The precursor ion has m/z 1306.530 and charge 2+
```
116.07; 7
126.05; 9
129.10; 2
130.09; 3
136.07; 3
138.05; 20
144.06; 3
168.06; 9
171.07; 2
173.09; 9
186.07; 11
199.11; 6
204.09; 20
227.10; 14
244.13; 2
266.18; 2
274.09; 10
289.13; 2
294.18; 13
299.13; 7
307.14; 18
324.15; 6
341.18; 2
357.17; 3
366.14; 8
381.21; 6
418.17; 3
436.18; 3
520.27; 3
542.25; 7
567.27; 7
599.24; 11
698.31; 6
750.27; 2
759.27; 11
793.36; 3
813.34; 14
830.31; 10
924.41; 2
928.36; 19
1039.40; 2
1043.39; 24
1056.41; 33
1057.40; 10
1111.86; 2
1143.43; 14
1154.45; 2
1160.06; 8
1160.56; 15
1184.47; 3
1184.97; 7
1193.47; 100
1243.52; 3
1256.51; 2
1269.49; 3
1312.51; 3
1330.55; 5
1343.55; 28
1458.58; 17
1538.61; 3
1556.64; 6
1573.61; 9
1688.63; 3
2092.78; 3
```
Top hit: PEPPVSGEMDDN(deam)SLSPEAC(cam)YEC(cam)K (prob. 0.99)
Bonds covered: 16 of 22; Protein: Fibrillin-1 (FBN1, P35555); Precursor neutral mass: 2611.045 Da; Residues whose order the peaks leave open: P1-E2, P4-V5, S6-E8, P16-E17, C22-K23
Explained peaks:
```
116.07; 7 (?)
126.05; 9 (?)
129.10; 2 (y1-H2O)
130.09; 3 (y1-NH3)
136.07; 3 (imm(Y))
138.05; 20 (?)
144.06; 3 (?)
168.06; 9 (?)
171.07; 2 (?)
173.09; 9 (?)
186.07; 11 (?)
199.11; 6 (a2)
204.09; 20 (?)
227.10; 14 (b2)
244.13; 2 (int(VSG))
266.18; 2 (?)
274.09; 10 (?)
289.13; 2 (y2-H2O)
294.18; 13 (int(PPV))
299.13; 7 (?)
307.14; 18 (y2)
324.15; 6 (b3)
341.18; 2 (int(PVSG))
357.17; 3 (?)
366.14; 8 (?)
381.21; 6 (int(PPVS))
418.17; 3 (y3-H2O)
436.18; 3 (y3)
520.27; 3 (b5)
542.25; 7 (?)
567.27; 7 (int(PPVSGE))
599.24; 11 (y4)
698.31; 6 (?)
750.27; 2 (?)
759.27; 11 (y5)
793.36; 3 (b8)
813.34; 14 (?)
830.31; 10 (y6)
924.41; 2 (b9)
928.36; 19 (?)
1039.40; 2 (y8-NH3)
1043.39; 24 (?)
1056.41; 33 (y8)
1057.40; 10 (?)
1111.86; 2 (?)
1143.43; 14 (y9)
1154.45; 2 (b11)
1160.06; 8 (?)
1160.56; 15 (?)
1184.47; 3 (y21-H2O^2)
1184.97; 7 (y21-NH3^2)
1193.47; 100 (y21^2)
1243.52; 3 (?)
1256.51; 2 (y10)
1269.49; 3 (b12)
1312.51; 3 (?)
1330.55; 5 (?)
1343.55; 28 (y11)
1458.58; 17 (y12)
1538.61; 3 (b15-H2O)
1556.64; 6 (b15)
1573.61; 9 (y13)
1688.63; 3 (y14)
2092.78; 3 (y18)
```

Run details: The sample under study is from Homo sapiens. The sample: material: urine; clinical group: healthy; extract: endogenous peptide fraction (ultrafiltrate); fraction: fraction 6; method: LC-MS/MS, Q Exactive. Dissociation method: HCD.